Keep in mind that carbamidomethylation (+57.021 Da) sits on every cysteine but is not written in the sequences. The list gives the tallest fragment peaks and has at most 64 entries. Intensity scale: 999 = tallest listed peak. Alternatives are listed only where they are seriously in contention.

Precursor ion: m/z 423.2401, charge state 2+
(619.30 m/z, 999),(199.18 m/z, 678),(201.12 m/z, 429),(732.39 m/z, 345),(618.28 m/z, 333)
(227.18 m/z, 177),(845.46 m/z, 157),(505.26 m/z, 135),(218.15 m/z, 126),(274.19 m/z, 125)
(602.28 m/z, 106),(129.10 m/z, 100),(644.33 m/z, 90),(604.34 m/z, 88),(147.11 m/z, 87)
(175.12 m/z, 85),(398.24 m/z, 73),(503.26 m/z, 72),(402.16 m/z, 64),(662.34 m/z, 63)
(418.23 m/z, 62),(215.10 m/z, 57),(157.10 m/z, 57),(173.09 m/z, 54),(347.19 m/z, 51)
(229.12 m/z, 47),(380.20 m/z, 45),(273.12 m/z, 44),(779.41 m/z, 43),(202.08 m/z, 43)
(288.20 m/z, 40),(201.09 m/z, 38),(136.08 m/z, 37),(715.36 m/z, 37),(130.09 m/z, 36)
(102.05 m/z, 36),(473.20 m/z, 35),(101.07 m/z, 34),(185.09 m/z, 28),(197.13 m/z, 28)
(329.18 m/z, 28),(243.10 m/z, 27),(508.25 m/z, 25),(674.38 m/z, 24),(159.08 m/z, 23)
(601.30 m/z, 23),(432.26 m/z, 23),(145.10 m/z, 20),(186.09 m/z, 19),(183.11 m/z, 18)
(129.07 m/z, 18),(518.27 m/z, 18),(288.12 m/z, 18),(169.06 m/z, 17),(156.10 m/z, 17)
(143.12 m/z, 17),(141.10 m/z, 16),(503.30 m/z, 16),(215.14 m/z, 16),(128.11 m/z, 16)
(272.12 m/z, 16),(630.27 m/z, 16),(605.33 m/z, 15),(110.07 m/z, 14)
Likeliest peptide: LLNSAEAK (confident, 99%)
Modifications: none
Formula: C36H64N10O13
Monoisotopic mass: 844.4654 Da
Matched intensity: 67%
Observed mass: 844.466 Da
Stretches of unproven order: none
Matched peaks:
619.30  y6
199.18  a2
201.12  y2-NH3
732.39  y7
227.18  b2
505.26  y5
218.15  y2
602.28  y6-NH3
129.10  y1-H2O
147.11  y1
402.16  int NSAE
418.23  y4
173.09  int AE-CO
347.19  y3
273.12  int NSA
202.08  int NS
201.09  int AE
715.36  y7-NH3
130.09  y1-NH3
102.05  immonium E
329.18  y3-H2O
159.08  int SA
601.30  y6-H2O
288.12  int SAE
272.12  int AEA

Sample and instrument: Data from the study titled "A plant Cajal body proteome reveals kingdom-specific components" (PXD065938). This one is from Nicotiana benthamiana. The sample: material: leaf nuclear fractions and isolated Cajal bodies; extract: fluorescence-activated sorted nuclei and particles, crosslink reversed; method: label-free, Orbitrap Exploris 480, top20 HCD; pooled peak list. The protease used was trypsin. Processing: isotope clusters collapsed and converted to charge 1; other peaks left as measured.